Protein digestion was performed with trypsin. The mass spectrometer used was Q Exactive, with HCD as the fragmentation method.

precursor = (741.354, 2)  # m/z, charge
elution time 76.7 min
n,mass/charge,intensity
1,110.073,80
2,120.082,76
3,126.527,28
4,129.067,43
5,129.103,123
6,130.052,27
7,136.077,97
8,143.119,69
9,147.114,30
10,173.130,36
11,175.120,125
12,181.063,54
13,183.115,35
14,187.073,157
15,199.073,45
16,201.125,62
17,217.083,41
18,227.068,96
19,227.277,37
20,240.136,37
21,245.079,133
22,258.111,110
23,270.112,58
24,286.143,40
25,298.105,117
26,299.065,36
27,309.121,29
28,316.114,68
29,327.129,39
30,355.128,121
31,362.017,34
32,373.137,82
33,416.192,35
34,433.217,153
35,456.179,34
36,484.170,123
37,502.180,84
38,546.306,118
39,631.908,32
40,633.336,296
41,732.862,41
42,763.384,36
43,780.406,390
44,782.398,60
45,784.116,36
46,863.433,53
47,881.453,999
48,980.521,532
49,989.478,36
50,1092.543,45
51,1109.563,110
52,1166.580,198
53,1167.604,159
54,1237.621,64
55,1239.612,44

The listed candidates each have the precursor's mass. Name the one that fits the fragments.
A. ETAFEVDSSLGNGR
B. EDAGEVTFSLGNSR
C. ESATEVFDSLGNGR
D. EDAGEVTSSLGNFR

B, namely EDAGEVTFSLGNSR. Match counts for b and y ions: 1 for A, 14 for B, 3 for C and 11 for D.

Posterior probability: 0.99
Marked peaks: 175.120 is y1 +R, 433.217 is y4 +GNS, 546.306 is y5 +L, 633.336 is y6 +S, 780.406 is y7 +F, 881.453 is y8 +T, 980.521 is y9 +V, 1109.563 is y10 +E, 1166.580 is y11 +G, 1237.621 is y12 +A, 245.079 is b2 +ED, 316.114 is b3 +A, 373.137 is b4 +G, 502.180 is b5 +E, 416.192 is y4-NH3, 763.384 is y7-NH3, 863.433 is y8-H2O, 1092.543 is y10-NH3, 227.068 is b2-H2O, 298.105 is b3-H2O, 355.128 is b4-H2O, 484.170 is b5-H2O, 217.083 is a2, 129.067 is internal-AG, 173.130 is internal-VT-CO, 183.115 is internal-VT-H2O, 187.073 is internal-DA, 201.125 is internal-VT, 258.111 is internal-AGE, 286.143 is internal-GEV, 120.082 is immonium F